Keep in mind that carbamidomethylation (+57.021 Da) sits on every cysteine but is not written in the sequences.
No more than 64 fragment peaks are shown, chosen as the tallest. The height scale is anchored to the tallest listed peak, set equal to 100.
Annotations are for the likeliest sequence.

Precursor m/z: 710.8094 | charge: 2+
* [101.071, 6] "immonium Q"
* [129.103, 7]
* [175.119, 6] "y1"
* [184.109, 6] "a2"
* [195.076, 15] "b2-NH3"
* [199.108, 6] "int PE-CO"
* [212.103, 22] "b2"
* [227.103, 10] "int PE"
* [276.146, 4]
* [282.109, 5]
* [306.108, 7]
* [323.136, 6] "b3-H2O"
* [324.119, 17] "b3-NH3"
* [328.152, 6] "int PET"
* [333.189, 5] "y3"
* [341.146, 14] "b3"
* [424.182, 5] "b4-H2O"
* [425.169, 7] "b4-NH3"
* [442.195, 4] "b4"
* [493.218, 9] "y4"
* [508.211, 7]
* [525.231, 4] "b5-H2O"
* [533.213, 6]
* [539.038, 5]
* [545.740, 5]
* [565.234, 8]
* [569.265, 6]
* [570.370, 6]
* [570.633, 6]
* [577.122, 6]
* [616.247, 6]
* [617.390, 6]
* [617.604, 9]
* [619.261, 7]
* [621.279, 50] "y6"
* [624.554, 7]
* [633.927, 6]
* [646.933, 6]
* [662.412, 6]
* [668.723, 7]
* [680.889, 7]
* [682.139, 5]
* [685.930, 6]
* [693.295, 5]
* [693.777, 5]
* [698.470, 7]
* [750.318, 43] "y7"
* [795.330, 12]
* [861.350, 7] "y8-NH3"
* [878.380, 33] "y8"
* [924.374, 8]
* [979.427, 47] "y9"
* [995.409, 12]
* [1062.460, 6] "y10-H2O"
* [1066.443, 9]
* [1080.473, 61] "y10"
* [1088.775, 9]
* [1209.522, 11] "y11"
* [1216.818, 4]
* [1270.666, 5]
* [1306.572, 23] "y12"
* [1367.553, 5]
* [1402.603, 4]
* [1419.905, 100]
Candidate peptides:
- NPETTQEGACASR, probability 0.99
Modifications: only the fixed ones | Chemical formula: C54H89N19O24S | Theoretical neutral mass: 1419.6049 Da | Mass error: -0.4 ppm | Explained intensity: 56% | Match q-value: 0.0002 | Protein: Palmitoyltransferase (Tb11.02.4090, Q385E7) | Order not shown by the fragments: G8-A9, A11-S12

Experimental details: organism=Trypanosoma brucei. Conditions of this sample: material: cells; time: bloodstream form. Digestion enzyme: trypsin. Recorded on Q Exactive. Charge deconvolution was applied to those fragments whose charge was readable.